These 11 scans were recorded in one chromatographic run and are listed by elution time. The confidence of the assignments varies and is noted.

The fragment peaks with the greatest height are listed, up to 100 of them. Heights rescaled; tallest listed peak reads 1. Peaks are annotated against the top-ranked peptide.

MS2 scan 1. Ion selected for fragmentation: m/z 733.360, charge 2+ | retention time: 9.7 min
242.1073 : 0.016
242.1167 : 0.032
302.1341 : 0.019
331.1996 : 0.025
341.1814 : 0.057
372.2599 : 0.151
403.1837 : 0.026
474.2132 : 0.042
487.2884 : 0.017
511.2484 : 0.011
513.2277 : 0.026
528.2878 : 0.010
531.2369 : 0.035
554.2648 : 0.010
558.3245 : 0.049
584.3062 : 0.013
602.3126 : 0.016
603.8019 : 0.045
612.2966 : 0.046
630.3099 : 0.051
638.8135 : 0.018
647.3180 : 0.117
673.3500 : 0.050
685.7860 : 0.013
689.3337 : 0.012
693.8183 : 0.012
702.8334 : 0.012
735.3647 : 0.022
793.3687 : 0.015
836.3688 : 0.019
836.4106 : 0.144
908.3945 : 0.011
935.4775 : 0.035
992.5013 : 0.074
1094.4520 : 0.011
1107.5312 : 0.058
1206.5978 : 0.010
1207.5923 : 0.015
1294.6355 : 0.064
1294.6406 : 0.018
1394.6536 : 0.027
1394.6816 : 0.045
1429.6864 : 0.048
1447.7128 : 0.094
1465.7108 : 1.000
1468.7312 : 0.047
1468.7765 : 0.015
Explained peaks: [(372.2599, "y3 +PKK"), (487.2884, "y4 +D"), (558.3245, "y5 +A"), (673.3500, "y6 +D"), (836.4106, "y7 +Y"), (935.4775, "y8 +V"), (992.5013, "y9 +G"), (1107.5312, "y10 +D"), (554.2648, "y10(2+)"), (1206.5978, "y11 +V"), (603.8019, "y11(2+)"), (647.3180, "y12(2+) +S"), (1394.6816, "y13 +T"), (474.2132, "b5"), (531.2369, "b6 +G"), (630.3099, "b7 +V"), (793.3687, "b8 +Y"), (908.3945, "b9 +D"), (1094.4520, "b11 +AD"), (638.8135, "y12-NH3(2+)"), (689.3337, "y13-NH3(2+)"), (242.1167, "b3-H2O"), (341.1814, "b4-H2O"), (513.2277, "b6-H2O"), (612.2966, "b7-H2O"), (602.3126, "a7"), (1465.7108, "p"), (302.1341, "int(SVD)"), (403.1837, "int(TSVD)"), (1207.5923, "y11 13C")]
Sequence: ATSVDGVYDADPKK
Posterior probability: 99%
Modified residues: none; Calculated monoisotopic mass: 1464.7096 Da; From protein: Uridylate kinase (pyrH, B2UKM0); Residues: 165-178; Order not fixed by the main ion series: P12-K14

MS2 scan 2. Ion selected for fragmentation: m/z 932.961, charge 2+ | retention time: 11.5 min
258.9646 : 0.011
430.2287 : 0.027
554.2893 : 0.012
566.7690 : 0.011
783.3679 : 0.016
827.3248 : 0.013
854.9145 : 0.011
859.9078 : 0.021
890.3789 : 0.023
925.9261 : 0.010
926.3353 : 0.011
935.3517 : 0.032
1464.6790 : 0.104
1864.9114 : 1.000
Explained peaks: [(430.2287, "y4"), (1464.6790, "y13"), (783.3679, "y14(2+) +T"), (859.9078, "b16(2+)"), (1864.9114, "p")]
Sequence: VISTPGHLTDHYNPADK
Posterior probability: 90%
Modified residues: none; Calculated monoisotopic mass: 1863.9115 Da; From protein: Peptidase membrane zinc metallopeptidase putative (Amuc_0894, B2UQJ2); Residues: 80-96; Order not fixed by the main ion series: V1-S3, P5-N13, P14-D16

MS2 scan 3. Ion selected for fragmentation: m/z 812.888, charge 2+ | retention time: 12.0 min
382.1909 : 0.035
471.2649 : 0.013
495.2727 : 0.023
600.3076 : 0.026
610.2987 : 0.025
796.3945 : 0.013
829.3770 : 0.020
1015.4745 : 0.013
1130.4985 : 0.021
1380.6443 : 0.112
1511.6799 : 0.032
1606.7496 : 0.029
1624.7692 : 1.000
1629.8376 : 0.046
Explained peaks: [(471.2649, "y4"), (600.3076, "y5 +E"), (829.3770, "y7 +ND"), (1015.4745, "y9 +SV"), (1130.4985, "y10 +D"), (1380.6443, "y12 +HL"), (1511.6799, "y13 +M"), (382.1909, "b3 +IMH"), (495.2727, "b4 +L"), (610.2987, "b5 +D"), (796.3945, "b7 +SV"), (1624.7692, "p")]
Sequence: IMHLDSVNDEPAQR
Posterior probability: 99%
Modified residues: none; Calculated monoisotopic mass: 1623.7675 Da; From protein: oligopeptidase A (Amuc_2167, B2UPU6); Residues: 71-84; Order not fixed by the main ion series: S6-V7, N8-D9, P11-R14

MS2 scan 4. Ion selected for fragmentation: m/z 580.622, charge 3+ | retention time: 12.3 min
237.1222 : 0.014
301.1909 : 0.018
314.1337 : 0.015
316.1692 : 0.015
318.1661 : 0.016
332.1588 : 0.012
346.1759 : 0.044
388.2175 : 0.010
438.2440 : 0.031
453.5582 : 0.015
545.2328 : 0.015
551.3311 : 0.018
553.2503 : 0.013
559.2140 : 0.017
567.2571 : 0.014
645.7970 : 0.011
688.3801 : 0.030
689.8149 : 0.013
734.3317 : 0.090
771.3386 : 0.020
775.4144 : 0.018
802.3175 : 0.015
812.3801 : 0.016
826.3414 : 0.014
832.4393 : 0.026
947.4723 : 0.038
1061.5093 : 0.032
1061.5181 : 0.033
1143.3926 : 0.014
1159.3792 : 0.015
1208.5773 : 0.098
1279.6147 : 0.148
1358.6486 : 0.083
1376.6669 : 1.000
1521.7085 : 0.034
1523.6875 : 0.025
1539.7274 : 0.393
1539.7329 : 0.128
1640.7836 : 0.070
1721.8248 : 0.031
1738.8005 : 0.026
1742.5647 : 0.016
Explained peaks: [(301.1909, "y3 +GPK"), (438.2440, "y4 +H"), (551.3311, "y5 +I"), (688.3801, "y6 +H"), (775.4144, "y7 +S"), (388.2175, "y7(2+)"), (832.4393, "y8 +G"), (947.4723, "y9 +D"), (1061.5093, "y10 +N"), (1208.5773, "y11 +F"), (1279.6147, "y12 +A"), (1376.6669, "y13 +P"), (1539.7329, "y14 +Y"), (1640.7836, "y15 +T"), (1358.6486, "y13-H2O"), (1521.7085, "y14-H2O"), (812.3801, "y15-NH3(2+)"), (346.1759, "b3-H2O"), (332.1588, "int(YPA)"), (545.2328, "int(PAFND)")]
Sequence: VTYPAFNDGSHIHGPK
Posterior probability: 99%
Modified residues: none; Calculated monoisotopic mass: 1738.8427 Da; From protein: Redoxin domain protein (Amuc_2173, B2UPV2); Residues: 33-48; Order not fixed by the main ion series: G14-K16

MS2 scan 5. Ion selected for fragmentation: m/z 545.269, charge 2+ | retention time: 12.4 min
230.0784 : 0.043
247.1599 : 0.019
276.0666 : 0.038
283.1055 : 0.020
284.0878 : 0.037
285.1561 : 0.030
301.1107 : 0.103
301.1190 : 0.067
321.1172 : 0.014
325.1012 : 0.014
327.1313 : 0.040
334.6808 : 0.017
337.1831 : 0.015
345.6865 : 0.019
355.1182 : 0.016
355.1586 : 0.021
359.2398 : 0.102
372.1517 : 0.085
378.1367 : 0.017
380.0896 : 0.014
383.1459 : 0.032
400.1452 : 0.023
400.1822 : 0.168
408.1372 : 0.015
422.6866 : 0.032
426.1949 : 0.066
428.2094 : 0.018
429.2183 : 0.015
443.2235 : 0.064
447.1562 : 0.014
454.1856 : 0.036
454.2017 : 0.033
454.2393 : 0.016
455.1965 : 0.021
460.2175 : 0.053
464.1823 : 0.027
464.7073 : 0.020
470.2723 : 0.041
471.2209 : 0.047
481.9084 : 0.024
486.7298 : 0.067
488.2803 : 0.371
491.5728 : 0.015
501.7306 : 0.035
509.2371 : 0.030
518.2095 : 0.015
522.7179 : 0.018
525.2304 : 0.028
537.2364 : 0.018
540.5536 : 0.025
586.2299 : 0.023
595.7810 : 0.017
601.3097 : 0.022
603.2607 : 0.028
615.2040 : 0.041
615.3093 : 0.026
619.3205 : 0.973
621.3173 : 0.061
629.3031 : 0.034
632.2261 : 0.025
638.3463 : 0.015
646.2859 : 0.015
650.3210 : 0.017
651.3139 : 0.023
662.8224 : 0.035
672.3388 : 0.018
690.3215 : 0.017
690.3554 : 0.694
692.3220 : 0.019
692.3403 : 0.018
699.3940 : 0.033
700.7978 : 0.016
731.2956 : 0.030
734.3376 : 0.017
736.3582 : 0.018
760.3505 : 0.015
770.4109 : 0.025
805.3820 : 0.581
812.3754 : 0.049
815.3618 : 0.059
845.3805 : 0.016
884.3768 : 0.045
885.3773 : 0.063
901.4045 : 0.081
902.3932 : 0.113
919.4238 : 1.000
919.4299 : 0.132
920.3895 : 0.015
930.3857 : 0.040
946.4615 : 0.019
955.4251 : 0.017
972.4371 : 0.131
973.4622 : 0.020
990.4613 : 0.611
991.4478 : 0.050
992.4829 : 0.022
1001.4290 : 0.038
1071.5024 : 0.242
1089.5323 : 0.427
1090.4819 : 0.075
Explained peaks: [(359.2398, "y3 +LAR"), (488.2803, "y4 +E"), (619.3205, "y5 +M"), (690.3554, "y6 +A"), (345.6865, "y6(2+)"), (805.3820, "y7 +D"), (919.4299, "y8 +N"), (460.2175, "y8(2+)"), (990.4613, "y9 +A"), (285.1561, "b3 +VAN"), (400.1822, "b4 +D"), (471.2209, "b5 +A"), (731.2956, "b7 +ME"), (470.2723, "y4-H2O"), (601.3097, "y5-H2O"), (672.3388, "y6-H2O"), (901.4045, "y8-H2O"), (902.3932, "y8-NH3"), (486.7298, "y9-H2O(2+)"), (454.1856, "b5-NH3"), (443.2235, "a5"), (1089.5323, "p"), (230.0784, "int(ND)"), (301.1107, "int(AND)"), (372.1517, "int(ANDA)"), (447.1562, "int(DAME)")]
Sequence: VANDAMELAR
Posterior probability: 99%
Modified residues: none; Calculated monoisotopic mass: 1088.5284 Da; From protein: Ribosomal silencing factor RsfS (rsfS, B2UMY0); Residues: 2-11; Order not fixed by the main ion series: L8-R10

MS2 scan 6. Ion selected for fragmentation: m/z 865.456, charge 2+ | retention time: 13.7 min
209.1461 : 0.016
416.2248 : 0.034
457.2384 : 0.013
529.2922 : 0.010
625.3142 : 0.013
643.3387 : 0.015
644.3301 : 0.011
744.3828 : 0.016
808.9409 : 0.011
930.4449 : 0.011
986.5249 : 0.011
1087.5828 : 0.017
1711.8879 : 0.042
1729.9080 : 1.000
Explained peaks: [(416.2248, "y4"), (986.5249, "y10"), (1087.5828, "y11 +T"), (457.2384, "b4"), (643.3387, "b6 +SV"), (744.3828, "b7 +T"), (930.4449, "b9 +GE"), (1729.9080, "p")]
Sequence: NKVDSVTGEASIISPGR
Posterior probability: 90%
Modified residues: none; Calculated monoisotopic mass: 1728.9006 Da; From protein: Dihydrolipoyl dehydrogenase (Amuc_1689, B2UM63); Residues: 104-120; Order not fixed by the main ion series: N1-D4, S5-V6, G8-E9, A10-I13, S14-R17

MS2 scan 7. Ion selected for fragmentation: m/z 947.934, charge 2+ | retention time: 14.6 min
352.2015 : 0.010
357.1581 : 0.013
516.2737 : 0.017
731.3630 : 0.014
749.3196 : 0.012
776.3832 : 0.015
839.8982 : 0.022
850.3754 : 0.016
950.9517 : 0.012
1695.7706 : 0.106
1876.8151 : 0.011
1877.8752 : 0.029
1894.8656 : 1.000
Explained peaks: [(776.3832, "y6"), (1695.7706, "y14"), (1894.8656, "p")]
Sequence: AQPMQPEHAEWLAAC(cam)R
Posterior probability: 60%

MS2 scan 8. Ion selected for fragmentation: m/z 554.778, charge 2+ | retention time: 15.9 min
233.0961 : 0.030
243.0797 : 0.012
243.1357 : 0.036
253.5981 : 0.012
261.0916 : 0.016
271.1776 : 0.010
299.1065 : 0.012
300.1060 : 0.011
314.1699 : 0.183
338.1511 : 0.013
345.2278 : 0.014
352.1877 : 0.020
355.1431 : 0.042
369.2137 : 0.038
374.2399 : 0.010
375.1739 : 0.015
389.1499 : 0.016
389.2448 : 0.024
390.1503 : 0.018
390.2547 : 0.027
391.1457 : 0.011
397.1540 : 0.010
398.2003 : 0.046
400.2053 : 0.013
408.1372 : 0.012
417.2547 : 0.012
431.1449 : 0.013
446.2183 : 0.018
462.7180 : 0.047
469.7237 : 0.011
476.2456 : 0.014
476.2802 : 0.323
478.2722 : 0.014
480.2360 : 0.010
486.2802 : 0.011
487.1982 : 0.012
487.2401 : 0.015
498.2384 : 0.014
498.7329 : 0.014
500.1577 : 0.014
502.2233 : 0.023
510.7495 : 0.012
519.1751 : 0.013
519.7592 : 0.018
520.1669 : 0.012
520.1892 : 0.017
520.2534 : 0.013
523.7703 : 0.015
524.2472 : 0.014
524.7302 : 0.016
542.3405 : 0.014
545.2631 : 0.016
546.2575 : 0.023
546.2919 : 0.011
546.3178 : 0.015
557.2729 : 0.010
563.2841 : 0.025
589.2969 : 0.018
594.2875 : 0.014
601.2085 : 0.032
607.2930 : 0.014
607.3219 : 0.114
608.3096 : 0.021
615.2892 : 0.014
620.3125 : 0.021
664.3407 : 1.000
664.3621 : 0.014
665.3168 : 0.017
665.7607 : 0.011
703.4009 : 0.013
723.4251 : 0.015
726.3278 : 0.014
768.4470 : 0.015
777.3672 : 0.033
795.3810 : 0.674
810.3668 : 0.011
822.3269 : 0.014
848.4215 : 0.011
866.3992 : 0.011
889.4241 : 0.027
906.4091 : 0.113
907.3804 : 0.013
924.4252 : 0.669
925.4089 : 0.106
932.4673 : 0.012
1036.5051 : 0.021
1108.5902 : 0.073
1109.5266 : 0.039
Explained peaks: [(389.2448, "y3 +TLR"), (476.2802, "y4 +S"), (607.3219, "y5 +M"), (664.3407, "y6 +G"), (795.3810, "y7 +M"), (398.2003, "y7(2+)"), (924.4252, "y8 +E"), (462.7180, "y8(2+)"), (314.1699, "b3 +AIE"), (271.1776, "y2-NH3"), (777.3672, "y7-H2O"), (906.4091, "y8-H2O"), (510.7495, "y9-NH3(2+)"), (546.2575, "p-NH3(2+)"), (233.0961, "int(EM-CO)"), (243.0797, "int(EM-H2O)"), (261.0916, "int(EM)")]
Sequence: AIEMGMSTLR
Posterior probability: 99%
Modified residues: none; Calculated monoisotopic mass: 1107.5417 Da; From protein: Type II secretion system protein E (Amuc_1585, B2ULL8); Residues: 522-531; Order not fixed by the main ion series: A1-I2, T8-R10

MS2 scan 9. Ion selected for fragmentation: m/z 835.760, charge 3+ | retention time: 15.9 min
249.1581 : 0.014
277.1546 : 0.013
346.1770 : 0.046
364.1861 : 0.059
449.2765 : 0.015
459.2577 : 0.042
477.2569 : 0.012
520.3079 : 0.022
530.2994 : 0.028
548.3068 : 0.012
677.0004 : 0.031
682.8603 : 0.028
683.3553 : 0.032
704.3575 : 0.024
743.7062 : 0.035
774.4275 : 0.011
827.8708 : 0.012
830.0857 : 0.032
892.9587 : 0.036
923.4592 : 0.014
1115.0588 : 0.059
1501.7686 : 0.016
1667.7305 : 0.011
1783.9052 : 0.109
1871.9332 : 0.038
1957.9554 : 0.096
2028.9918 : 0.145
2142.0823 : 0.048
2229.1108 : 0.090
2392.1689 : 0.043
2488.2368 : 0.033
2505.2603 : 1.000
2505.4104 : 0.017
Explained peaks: [(774.4275, "y7"), (682.8603, "y12(2+)"), (1501.7686, "y13 +H"), (1783.9052, "y16 +PNA"), (1957.9554, "y18 +SS"), (2028.9918, "y19 +A"), (2142.0823, "y20 +I"), (2229.1108, "y21 +S"), (1115.0588, "y21(2+)"), (743.7062, "y21(3+)"), (2392.1689, "y22 +Y"), (277.1546, "b2 +LY"), (364.1861, "b3 +S"), (548.3068, "b5 +IA"), (346.1770, "b3-H2O"), (459.2577, "b4-H2O"), (530.2994, "b5-H2O"), (704.3575, "b7-H2O"), (249.1581, "a2"), (520.3079, "a5"), (830.0857, "p-NH3(3+)"), (2505.2603, "p")]
Sequence: LYSIASSPNAHPEQVHLC(cam)VGAVR
Posterior probability: 90%
Modified residues: carbamidomethylation on C18; Calculated monoisotopic mass: 2504.2594 Da; From protein: assimilatory sulfite reductase (NADPH) (Amuc_0631, B2UPJ1); Residues: 165-187; Order not fixed by the main ion series: P8-A10, P12-H16, L17-R23

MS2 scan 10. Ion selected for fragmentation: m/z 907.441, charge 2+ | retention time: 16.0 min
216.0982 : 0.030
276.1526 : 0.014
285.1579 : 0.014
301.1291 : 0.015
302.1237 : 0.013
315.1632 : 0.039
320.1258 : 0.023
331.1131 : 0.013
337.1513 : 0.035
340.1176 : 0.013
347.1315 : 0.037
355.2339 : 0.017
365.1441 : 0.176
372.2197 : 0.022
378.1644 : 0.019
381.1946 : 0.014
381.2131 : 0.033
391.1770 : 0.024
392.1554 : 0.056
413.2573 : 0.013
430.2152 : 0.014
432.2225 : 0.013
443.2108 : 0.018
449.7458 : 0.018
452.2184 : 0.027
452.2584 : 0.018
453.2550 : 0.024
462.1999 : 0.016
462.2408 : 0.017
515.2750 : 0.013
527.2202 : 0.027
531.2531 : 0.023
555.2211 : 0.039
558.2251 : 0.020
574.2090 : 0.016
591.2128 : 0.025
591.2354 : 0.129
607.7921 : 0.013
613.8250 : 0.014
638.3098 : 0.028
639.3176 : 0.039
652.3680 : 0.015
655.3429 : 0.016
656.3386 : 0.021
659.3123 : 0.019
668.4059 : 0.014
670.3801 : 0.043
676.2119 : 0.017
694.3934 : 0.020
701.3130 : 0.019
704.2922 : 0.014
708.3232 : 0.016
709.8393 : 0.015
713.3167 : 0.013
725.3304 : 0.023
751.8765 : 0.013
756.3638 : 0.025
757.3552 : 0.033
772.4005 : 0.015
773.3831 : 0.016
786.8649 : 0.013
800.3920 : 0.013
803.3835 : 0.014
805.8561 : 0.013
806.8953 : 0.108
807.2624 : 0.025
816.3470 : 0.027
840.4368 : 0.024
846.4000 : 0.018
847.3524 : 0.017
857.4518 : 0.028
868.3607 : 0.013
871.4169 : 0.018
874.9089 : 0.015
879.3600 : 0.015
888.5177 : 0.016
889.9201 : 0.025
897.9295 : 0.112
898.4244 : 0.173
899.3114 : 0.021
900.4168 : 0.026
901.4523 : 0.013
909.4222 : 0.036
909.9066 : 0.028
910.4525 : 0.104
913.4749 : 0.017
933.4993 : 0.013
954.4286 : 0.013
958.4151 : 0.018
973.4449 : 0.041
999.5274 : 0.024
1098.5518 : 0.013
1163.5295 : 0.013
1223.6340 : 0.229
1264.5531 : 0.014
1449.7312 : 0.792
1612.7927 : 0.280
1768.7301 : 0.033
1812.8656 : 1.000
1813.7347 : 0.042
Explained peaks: [(381.2131, "y3 +YAK"), (452.2584, "y4 +A"), (1223.6340, "y11"), (1449.7312, "y13 +PE"), (1612.7927, "y14 +Y"), (806.8953, "y14(2+)"), (365.1441, "b3 +NSY"), (462.1999, "b4 +P"), (591.2354, "b5 +E"), (816.3470, "b7 +PQ"), (958.4151, "b9 +AA"), (910.4525, "y8-NH3"), (347.1315, "b3-H2O"), (574.2090, "b5-NH3"), (337.1513, "a3"), (898.4244, "p-H2O(2+)"), (531.2531, "int(PQAAY)"), (659.3123, "int(PQAAYQ)")]
Sequence: NSYPEPQAAYQIAYAK
Posterior probability: 99%
Modified residues: none; Calculated monoisotopic mass: 1812.8683 Da; From protein: Uncharacterized protein (Amuc_2112, B2UPP3); Residues: 816-831; Order not fixed by the main ion series: N1-S2, P6-Q7, Y10-I12, Y14-K16

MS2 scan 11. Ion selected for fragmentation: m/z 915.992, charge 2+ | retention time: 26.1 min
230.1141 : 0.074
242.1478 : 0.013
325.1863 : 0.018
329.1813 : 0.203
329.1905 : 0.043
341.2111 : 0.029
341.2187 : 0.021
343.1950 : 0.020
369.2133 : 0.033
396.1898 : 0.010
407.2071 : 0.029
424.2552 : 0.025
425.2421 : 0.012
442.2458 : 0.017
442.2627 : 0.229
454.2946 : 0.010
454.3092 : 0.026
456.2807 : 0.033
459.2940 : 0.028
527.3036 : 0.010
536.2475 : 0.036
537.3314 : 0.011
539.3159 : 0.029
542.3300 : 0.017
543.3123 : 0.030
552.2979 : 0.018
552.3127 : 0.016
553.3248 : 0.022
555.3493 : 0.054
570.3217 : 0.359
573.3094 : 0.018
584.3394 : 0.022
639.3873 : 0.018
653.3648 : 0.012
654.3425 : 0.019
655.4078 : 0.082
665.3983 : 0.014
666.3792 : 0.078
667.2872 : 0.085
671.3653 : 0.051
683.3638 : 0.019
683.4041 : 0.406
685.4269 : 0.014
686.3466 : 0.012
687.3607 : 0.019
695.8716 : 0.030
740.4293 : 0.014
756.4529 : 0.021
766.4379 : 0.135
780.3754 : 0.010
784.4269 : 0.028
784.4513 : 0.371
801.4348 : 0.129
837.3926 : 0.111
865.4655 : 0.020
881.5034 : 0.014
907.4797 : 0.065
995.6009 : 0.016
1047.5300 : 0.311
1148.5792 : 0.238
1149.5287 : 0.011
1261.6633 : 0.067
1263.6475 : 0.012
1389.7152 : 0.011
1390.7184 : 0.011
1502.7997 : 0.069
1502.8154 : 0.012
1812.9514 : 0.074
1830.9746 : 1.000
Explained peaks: [(407.2071, "y3 +MTR"), (536.2475, "y4 +E"), (667.2872, "y5 +M"), (780.3754, "y6 +L"), (837.3926, "y7 +G"), (1047.5300, "y9 +PI"), (1148.5792, "y10 +T"), (1261.6633, "y11 +I"), (1389.7152, "y12 +Q"), (1502.7997, "y13 +L"), (801.4348, "y14(2+) +V"), (865.4655, "y15(2+) +Q"), (230.1141, "b2 +TQ"), (329.1813, "b3 +V"), (442.2627, "b4 +L"), (570.3217, "b5 +Q"), (683.4041, "b6 +I"), (784.4513, "b7 +T"), (881.5034, "b8 +P"), (424.2552, "b4-H2O"), (425.2421, "b4-NH3"), (552.3127, "b5-H2O"), (665.3983, "b6-H2O"), (666.3792, "b6-NH3"), (766.4379, "b7-H2O"), (542.3300, "a5"), (655.4078, "a6"), (756.4529, "a7"), (907.4797, "p-NH3(2+)"), (1830.9746, "p"), (242.1478, "int(LQ)"), (325.1863, "int(QIT-H2O)"), (341.2187, "int(QVL)"), (343.1950, "int(QIT)"), (369.2133, "int(TPIG)"), (456.2807, "int(LQIT)"), (1390.7184, "y12 13C")]
Sequence: TQVLQITPIGLMEMTR
Posterior probability: 99%
Modified residues: none; Calculated monoisotopic mass: 1829.9743 Da; From protein: Ribonuclease G (Amuc_0541, B2UP09); Residues: 387-402; Order not fixed by the main ion series: M14-R16

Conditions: Species of origin: Akkermansia muciniphila ATCC BAA-835. Experimental condition: strain: ATCC BAA-835; treatment: monoculture; medium: BHI base medium; material: cell pellet; time: 24 h. Proteins were subjected to digestion with trypsin. Spectra from timsTOF Pro.